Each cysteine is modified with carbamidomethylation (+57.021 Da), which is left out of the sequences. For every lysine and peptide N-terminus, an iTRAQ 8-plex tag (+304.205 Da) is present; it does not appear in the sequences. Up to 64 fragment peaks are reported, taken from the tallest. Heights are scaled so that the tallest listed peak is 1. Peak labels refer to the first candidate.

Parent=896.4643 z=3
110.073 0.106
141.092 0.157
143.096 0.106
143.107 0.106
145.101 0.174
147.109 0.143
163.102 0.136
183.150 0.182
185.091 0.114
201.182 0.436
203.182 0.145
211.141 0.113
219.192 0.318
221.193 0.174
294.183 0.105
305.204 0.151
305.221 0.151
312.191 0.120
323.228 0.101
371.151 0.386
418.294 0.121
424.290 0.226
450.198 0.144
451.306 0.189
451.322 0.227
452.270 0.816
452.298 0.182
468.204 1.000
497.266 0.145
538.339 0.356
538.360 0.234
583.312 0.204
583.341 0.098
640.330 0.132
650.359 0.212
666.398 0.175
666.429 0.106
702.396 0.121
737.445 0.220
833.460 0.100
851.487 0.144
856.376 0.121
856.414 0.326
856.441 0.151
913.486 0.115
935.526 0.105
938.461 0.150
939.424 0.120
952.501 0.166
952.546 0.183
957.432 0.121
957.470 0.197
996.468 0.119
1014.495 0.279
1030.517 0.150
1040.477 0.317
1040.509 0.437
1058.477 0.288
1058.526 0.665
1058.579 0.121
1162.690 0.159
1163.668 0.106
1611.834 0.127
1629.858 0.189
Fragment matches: 294.183 (internal PLT-H2O) | 312.191 (internal PLT) | 424.290 (a1) | 451.322 (y1) | 538.360 (y2) | 583.312 (b2) | 640.330 (b3) | 666.398 (y3) | 737.445 (y4) | 851.487 (y5) | 856.414 (b5) | 935.526 (y6-NH3) | 952.546 (y6) | 957.470 (b6) | 1030.517 (a7) | 1040.509 (b7-H2O) | 1058.526 (b7) | 1162.690 (y8) | 1611.834 (y13-H2O) | 1629.858 (y13)
Suggested sequence: FMGTDTTPPGTDPLTNAQSK
Estimated confidence: near certain
Mods: only the fixed ones
Chemical formula: C102[13C]14H187N29[15N]2O39S
Calculated monoisotopic mass: 2686.3734 Da
Mass error: -0.8 ppm
Intensity explained: 33%
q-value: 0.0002
Precursor neutral mass: 2686.371 Da

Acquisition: The sample is from Arachis hypogaea. Proteins were proteolysed with trypsin. Mass spectrometer: TripleTOF 5600.